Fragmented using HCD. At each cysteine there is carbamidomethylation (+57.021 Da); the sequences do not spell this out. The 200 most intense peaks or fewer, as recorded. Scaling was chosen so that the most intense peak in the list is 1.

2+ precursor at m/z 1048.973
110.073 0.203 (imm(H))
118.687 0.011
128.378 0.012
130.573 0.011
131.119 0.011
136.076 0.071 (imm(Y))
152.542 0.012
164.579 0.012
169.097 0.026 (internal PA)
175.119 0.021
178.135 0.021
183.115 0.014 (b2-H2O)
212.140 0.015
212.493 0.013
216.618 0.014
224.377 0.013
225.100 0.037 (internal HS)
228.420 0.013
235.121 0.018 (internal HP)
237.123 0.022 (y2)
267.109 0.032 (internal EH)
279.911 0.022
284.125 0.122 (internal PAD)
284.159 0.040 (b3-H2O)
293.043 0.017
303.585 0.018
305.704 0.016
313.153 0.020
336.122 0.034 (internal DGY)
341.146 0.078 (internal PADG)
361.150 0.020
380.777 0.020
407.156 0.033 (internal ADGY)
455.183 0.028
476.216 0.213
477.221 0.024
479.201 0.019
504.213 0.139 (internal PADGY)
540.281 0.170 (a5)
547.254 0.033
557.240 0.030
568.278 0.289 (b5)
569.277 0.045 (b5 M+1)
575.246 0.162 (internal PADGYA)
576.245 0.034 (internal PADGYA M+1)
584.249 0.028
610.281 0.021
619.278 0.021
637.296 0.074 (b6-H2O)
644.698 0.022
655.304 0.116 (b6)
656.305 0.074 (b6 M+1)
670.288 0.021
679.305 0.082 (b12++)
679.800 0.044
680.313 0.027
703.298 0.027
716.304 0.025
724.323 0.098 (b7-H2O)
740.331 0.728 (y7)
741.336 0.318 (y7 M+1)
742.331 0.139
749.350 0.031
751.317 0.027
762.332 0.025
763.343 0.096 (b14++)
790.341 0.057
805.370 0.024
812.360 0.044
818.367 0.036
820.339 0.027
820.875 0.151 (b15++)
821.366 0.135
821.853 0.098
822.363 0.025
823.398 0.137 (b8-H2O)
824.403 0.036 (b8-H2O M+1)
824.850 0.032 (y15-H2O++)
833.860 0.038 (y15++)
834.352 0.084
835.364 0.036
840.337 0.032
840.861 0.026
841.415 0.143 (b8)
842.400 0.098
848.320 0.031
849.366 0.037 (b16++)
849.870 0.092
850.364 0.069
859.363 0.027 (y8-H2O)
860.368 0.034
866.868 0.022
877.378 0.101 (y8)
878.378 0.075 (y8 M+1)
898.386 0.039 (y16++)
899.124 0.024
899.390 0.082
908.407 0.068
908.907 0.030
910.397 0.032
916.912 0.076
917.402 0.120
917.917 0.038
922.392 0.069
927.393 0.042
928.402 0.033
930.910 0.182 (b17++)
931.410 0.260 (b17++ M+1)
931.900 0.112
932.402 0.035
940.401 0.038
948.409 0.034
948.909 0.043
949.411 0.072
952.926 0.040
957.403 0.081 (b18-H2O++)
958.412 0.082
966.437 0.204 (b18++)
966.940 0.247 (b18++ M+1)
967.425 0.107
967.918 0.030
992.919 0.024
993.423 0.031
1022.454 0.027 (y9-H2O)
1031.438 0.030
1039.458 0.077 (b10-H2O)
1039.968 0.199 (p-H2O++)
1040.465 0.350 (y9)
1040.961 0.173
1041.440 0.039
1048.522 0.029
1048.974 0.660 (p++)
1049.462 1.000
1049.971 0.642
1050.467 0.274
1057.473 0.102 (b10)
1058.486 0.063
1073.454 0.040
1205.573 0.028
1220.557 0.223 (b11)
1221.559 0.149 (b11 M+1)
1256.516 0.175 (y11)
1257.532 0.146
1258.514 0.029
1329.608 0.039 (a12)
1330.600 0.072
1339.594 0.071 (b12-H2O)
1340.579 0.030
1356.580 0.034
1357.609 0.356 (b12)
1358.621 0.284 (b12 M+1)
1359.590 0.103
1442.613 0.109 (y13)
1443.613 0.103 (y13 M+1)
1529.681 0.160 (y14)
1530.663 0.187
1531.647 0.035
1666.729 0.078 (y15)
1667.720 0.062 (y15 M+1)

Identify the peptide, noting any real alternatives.
LSTEHSSVSEYHPADGYAF (99%)